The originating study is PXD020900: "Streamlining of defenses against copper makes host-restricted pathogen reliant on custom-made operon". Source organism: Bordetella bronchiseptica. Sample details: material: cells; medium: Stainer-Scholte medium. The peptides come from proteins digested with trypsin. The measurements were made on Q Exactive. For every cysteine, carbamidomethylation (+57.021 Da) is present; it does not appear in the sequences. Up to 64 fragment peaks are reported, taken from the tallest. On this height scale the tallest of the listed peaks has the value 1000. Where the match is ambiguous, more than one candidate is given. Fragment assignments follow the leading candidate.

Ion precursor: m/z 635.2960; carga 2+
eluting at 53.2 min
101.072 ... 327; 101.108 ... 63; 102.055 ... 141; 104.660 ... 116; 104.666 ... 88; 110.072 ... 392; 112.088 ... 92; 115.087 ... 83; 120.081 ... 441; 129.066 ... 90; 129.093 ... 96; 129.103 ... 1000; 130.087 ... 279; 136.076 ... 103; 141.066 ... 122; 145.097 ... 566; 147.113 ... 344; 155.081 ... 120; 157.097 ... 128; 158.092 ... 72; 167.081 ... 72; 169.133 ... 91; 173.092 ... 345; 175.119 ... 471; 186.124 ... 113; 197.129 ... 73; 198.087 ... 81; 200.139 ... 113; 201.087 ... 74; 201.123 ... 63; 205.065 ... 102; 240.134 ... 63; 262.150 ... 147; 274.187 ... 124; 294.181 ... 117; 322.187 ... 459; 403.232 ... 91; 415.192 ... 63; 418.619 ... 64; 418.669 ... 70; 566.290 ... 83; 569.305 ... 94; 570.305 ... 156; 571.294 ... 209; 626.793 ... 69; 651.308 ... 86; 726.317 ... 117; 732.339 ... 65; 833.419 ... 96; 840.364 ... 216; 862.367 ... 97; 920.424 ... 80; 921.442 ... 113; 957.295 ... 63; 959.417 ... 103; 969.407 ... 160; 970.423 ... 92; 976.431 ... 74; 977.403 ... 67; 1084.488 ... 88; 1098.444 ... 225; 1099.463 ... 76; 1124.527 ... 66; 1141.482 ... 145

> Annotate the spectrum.
147.113 -> y1 +K | 294.181 -> y2 +F | 651.308 -> y6 | 970.423 -> y9 +DGF | 1084.488 -> y10 +N | 1141.482 -> y11 +G | 186.124 -> b2 +KG | 415.192 -> b4 +ND | 862.367 -> b9 | 129.103 -> y1-H2O | 130.087 -> y1-NH3 | 101.108 -> a1 | 626.793 -> parent-NH3^2 | 102.055 -> imm(E) | 120.081 -> imm(F)

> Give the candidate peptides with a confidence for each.
KGNDGFGEGNFK - confident, 99%
Probably mixed in: TAEENCYEVR, charge 2, m/z 635.77; its peaks: 173.092 -> b2 | 175.119 -> y1 | 274.187 -> y2 | 403.232 -> y3 | 566.290 -> y4 | 840.364 -> y6 | 969.407 -> y7 | 1098.444 -> y8